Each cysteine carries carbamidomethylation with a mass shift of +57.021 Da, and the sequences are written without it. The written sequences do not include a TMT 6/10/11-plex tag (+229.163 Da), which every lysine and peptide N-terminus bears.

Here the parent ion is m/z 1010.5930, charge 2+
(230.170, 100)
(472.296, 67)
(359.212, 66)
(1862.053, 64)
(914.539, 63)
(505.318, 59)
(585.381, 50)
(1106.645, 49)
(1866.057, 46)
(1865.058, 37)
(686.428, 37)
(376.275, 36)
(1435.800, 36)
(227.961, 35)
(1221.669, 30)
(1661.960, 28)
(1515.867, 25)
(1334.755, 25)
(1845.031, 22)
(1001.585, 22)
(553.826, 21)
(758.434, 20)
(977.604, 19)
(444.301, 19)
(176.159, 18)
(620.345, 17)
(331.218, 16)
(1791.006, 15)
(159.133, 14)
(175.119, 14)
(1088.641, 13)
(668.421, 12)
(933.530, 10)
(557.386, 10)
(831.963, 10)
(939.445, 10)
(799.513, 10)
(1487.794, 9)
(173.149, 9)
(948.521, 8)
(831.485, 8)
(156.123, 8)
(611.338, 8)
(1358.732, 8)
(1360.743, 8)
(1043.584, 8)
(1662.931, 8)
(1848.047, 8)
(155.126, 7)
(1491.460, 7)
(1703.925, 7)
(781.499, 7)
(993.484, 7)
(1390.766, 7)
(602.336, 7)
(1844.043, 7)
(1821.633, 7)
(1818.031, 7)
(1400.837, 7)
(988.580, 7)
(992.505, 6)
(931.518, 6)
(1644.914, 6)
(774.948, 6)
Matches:
#1 ELLTLDEKDEK	secure, 99%
Formula: C81[13C]12H157N16[15N]3O29
Precursor mass error: +0.3 ppm
Share of listed intensity explained: 68%
Cleavages seen: 10 of 10
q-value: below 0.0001
Protein's organism: Drosophila melanogaster
Precursor neutral mass: 2019.171 Da
Stretches of unproven order: none
Peaks accounted for:
ion	m/z
cleaved tag	230.170
a1	331.218
b1	359.212
y1	376.275
a2	444.301
b2	472.296
y2	505.318
y5^2	553.826
a3	557.386
b3	585.381
y3-H2O	602.336
y6^2	611.338
y3	620.345
b4-H2O	668.421
b4	686.428
b9^2	758.434
y9^2	774.948
b5-H2O	781.499
b5	799.513
y10^2	831.485
b6	914.539
y4	977.604
precursor-H2O^2	1001.585
b7	1043.584
y5-H2O	1088.641
y5	1106.645
y6	1221.669
y7	1334.755
b8	1400.837
y8	1435.800
b9	1515.867
b10	1644.914
y10	1661.960

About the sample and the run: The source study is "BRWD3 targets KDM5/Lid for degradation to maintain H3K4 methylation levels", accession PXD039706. Species: Drosophila melanogaster. Experimental condition: material: embryos; time: 18-24 h after egg laying; extract: anti-HA immunoprecipitation; mixed conditions: BRWD3-HA IP and Oregon-R control IP, 3 replicates each. Proteins were proteolysed with trypsin. Acquisition details: instrument Orbitrap Fusion, fragmentation HCD.